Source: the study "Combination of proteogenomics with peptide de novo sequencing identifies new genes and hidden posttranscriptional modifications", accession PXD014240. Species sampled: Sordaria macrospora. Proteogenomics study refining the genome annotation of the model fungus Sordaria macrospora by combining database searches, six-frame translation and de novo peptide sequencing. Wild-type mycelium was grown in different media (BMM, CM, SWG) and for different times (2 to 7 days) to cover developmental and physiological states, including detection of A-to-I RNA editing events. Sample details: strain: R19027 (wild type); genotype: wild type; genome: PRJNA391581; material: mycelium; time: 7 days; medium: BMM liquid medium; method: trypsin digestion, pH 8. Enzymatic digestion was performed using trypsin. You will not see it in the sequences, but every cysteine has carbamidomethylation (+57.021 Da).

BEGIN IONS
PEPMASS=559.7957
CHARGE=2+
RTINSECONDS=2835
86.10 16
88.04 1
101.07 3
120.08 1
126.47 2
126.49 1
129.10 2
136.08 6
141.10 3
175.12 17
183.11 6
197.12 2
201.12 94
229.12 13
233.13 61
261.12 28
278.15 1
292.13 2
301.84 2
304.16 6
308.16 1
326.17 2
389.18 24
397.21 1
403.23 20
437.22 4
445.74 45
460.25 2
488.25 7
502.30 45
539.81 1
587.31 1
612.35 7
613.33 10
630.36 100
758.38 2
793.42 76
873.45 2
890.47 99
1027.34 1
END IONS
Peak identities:
175.12  y1 +R
304.16  y2 +E
403.23  y3 +V
502.30  y4 +V
630.36  y5 +Q
793.42  y6 +Y
397.21  y6(2+)
890.47  y7 +P
445.74  y7(2+)
229.12  b2 +DL
326.17  b3 +P
612.35  y5-18
613.33  y5-17
873.45  y7-17
437.22  y7-17(2+)
308.16  b3-18
88.04  a1
201.12  a2
233.13  int PY-28
261.12  int PY
292.13  int YQ
389.18  int PYQ
488.25  int PYQV
86.10  imm. L/I
101.07  imm. Q
136.08  imm. Y
Peptide candidates:
1) DLPYQVVER	99%
Mods: none | Chemical formula: C50H79N13O16 | Explained intensity: 96% | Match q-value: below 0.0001 | Source protein: UDP-glucose 4-epimerase (SMACR_01166, A0A8S8ZHJ5) | Species: Sordaria macrospora